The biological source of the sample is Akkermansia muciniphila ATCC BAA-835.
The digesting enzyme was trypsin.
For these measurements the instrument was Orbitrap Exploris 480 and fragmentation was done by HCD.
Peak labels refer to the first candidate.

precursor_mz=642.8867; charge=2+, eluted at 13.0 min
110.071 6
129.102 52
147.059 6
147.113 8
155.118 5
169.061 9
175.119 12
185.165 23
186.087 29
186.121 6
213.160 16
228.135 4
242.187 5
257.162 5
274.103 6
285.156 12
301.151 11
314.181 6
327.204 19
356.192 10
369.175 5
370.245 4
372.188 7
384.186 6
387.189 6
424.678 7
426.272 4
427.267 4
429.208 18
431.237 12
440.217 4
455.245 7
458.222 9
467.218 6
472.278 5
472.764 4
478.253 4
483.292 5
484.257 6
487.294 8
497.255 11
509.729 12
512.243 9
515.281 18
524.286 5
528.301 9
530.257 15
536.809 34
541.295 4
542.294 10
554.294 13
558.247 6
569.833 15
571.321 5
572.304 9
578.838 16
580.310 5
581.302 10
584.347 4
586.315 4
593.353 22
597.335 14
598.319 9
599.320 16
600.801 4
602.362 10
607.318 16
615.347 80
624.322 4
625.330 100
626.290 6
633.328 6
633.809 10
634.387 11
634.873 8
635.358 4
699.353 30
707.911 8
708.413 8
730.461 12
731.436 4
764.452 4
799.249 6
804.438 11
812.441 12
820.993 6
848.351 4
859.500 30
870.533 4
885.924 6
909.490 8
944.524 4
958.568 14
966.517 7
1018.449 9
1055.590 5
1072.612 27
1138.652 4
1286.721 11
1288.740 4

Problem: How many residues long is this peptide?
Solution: Length: 11 residues.

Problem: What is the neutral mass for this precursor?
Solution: 1283.759 Da, i.e. (m/z − 1.00728) × 2.

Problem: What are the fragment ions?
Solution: 147.113 (y1 +K); 602.362 (y5); 730.461 (y6 +K); 859.500 (y7 +E); 958.568 (y8 +V); 1072.612 (y9 +N); 536.809 (y9++); 593.353 (y10++ +L); 213.160 (b2 +VL); 327.204 (b3 +N); 426.272 (b4 +V); 1138.652 (b10); 569.833 (b10++); 129.102 (y1-H2O); 584.347 (y5-H2O); 1055.590 (y9-NH3); 528.301 (y9-NH3++); 185.165 (a2)

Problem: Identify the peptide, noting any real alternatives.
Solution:
1. VLNVEKARLDK	very strong, 99%